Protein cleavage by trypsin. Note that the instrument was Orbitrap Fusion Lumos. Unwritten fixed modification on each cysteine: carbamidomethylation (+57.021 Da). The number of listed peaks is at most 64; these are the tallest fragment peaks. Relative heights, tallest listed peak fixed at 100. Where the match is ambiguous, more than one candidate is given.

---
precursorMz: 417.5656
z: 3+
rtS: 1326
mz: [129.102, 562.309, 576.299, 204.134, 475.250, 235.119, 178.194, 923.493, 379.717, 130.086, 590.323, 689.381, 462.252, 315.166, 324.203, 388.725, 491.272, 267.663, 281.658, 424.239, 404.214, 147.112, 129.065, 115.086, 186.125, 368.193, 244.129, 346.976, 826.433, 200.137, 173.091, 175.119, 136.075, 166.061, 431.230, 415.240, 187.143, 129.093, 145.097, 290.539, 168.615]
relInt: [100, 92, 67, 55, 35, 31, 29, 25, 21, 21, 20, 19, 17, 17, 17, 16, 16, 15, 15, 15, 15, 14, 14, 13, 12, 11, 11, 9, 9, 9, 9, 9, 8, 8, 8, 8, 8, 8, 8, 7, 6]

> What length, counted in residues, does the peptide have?
The peptide has 13 residues.

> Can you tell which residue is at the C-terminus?
K, that is, lysine.

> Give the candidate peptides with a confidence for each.
AGAKPHITAAEGK (99%)

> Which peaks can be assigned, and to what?
129.065 = b2 | 129.102 = y1-H2O | 130.086 = y1-NH3 | 145.097 = internal-TA-CO | 147.112 = y1 | 173.091 = internal-TA | 186.125 = y2-H2O | 200.137 = internal-AK | 204.134 = y2 | 235.119 = internal-PH | 244.129 = internal-TAA | 281.658 = b6++ | 315.166 = y3-H2O | 379.717 = b8-H2O++ | 388.725 = b8++ | 404.214 = y4 | 415.240 = b9-H2O++ | 424.239 = b9++ | 462.252 = y9++ | 475.250 = y5 | 562.309 = b6 | 576.299 = y6 | 590.323 = y12++ | 689.381 = y7 | 826.433 = y8 | 923.493 = y9

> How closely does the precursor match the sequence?
Expected m/z 417.5666; deviation -2.3 ppm.